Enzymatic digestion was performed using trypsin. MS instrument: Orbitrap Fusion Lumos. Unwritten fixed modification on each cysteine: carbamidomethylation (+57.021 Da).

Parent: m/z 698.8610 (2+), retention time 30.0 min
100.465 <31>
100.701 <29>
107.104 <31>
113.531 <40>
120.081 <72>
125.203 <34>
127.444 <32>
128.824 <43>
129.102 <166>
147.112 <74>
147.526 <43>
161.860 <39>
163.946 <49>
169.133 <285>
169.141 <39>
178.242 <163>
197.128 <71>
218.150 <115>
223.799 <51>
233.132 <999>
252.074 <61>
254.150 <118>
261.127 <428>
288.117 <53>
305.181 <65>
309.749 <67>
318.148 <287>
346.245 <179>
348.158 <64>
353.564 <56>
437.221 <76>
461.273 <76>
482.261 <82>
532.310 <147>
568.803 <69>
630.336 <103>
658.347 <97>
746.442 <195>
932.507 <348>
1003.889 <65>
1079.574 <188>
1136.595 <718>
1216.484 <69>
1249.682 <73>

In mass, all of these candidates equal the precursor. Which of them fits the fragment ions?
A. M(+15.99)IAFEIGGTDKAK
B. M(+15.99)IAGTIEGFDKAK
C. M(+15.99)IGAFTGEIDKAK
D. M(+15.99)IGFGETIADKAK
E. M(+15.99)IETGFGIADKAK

Select D (M(+15.99)IGFGETIADKAK). Tally of matched b and y ions: 8 for A, 8 for B, 10 for C, 13 for D and 9 for E.

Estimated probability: 99%
Peak identities:
233.132  a2
1136.595  y11
261.127  b2
932.507  y9
318.148  b3
746.442  y7
1079.574  y10
346.245  y3
129.102  y1-H2O
532.310  y5
254.150  b3-CH4SO
218.150  y2
461.273  y4
147.112  y1
1249.682  y12
120.081  immonium F
197.128  b2-CH4SO
568.803  y11²⁺
288.117  internal GET